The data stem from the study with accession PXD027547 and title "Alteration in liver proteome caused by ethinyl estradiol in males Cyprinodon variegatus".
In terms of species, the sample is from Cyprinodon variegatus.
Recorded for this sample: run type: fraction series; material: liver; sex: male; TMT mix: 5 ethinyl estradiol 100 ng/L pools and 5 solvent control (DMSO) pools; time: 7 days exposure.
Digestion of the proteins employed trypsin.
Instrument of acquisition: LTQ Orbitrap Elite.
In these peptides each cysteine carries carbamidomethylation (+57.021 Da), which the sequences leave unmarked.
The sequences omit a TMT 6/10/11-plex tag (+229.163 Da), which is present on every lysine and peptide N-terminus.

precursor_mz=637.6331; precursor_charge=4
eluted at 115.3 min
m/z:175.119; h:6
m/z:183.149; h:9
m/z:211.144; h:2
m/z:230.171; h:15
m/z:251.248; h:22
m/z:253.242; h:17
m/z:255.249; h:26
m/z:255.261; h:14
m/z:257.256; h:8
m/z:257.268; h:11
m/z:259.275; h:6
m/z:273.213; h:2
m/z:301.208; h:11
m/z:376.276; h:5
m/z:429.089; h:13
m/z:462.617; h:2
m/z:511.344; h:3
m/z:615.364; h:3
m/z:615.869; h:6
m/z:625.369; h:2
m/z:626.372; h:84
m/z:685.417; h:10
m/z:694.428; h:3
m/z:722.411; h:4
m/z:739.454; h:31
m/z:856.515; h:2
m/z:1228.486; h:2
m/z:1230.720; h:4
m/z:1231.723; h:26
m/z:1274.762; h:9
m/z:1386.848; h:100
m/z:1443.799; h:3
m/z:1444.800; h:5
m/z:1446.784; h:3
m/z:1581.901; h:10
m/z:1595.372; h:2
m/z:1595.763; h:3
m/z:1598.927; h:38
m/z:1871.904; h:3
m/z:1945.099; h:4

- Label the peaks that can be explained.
  175.119: y1 +R, 1386.848: y8, 1598.927: y10 +PD, 856.515: y11(2+) +I, 301.208: b1 +A, 511.344: b3 +PL, 626.372: b4 +D, 739.454: b5 +I, 1945.099: b14, 685.417: y8-17(2+), 1581.901: y10-17, 273.213: a1, 183.149: int. PL-28, 211.144: int. PL, 230.171: intact tag

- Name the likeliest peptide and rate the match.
  APLDIPIPDPAKEEAKR
Probability: 99%

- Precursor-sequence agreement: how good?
  The deviation from the calculated m/z of 637.6333 is -0.3 ppm.

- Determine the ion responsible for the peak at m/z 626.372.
  m/z 626.372: b4, the first 4 residues (APLD), charge 1+.

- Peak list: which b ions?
  b1, b3, b4, b5 and b14.

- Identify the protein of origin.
  Proteasome activator complex subunit 1 (A0A3Q2CAW6), residues 58 to 74.